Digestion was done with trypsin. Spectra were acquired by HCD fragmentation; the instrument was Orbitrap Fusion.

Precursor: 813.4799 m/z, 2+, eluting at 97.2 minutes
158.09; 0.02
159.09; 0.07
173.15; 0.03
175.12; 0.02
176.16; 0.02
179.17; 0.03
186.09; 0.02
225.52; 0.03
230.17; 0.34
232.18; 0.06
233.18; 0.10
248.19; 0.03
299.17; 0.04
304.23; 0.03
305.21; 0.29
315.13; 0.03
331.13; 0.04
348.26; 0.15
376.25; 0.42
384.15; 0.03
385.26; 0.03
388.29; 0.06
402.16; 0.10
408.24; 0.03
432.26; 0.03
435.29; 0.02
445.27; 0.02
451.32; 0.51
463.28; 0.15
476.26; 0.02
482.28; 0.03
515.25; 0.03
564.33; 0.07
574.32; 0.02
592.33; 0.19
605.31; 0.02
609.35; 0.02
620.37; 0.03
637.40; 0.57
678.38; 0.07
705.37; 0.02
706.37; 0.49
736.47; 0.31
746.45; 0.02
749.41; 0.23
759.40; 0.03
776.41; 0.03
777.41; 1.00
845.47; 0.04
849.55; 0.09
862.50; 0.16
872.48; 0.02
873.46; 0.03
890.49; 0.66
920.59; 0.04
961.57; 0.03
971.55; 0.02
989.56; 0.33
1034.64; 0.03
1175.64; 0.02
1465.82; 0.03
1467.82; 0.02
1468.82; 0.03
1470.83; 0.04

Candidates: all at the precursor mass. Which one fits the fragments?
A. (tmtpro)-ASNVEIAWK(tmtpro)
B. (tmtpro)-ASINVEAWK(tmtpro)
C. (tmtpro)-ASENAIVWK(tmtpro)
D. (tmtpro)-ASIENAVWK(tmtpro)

(tmtpro)-ASENAIVWK(tmtpro), option C.

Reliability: 0.99
Assigned peaks: 451.32 y1 +K(tmtpro); 637.40 y2 +W; 736.47 y3 +V; 849.55 y4 +I; 920.59 y5 +A; 1034.64 y6 +N; 376.25 b1 +(tmtpro)-A; 463.28 b2 +S; 592.33 b3 +E; 706.37 b4 +N; 777.41 b5 +A; 890.49 b6 +I; 989.56 b7 +V; 1175.64 b8 +W; 620.37 y2-NH3; 445.27 b2-H2O; 574.32 b3-H2O; 759.40 b5-H2O; 872.48 b6-H2O; 873.46 b6-NH3; 971.55 b7-H2O; 348.26 a1; 435.29 a2; 564.33 a3; 678.38 a4; 749.41 a5; 862.50 a6; 961.57 a7; 158.09 internal-NA-CO; 186.09 internal-NA; 299.17 internal-NAI; 315.13 internal-ENA; 331.13 internal-SEN; 402.16 internal-SENA; 159.09 immonium W; 305.21 cleaved tag